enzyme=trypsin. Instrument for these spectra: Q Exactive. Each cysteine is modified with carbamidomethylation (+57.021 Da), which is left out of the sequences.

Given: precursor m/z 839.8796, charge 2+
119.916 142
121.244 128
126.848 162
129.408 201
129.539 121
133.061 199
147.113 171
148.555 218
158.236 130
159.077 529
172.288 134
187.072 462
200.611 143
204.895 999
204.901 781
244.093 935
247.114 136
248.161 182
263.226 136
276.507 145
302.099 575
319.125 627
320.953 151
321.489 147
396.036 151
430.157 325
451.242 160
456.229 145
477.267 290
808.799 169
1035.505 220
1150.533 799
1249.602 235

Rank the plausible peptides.
DADQVDSSNNGVGTATK - 0.99

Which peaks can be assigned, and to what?
y12 = 1150.533, b3 = 302.099, a2 = 159.077, b2 = 187.072, b4 = 430.157, y5 = 477.267, y13 = 1249.602, y11 = 1035.505, y2 = 248.161, y1 = 147.113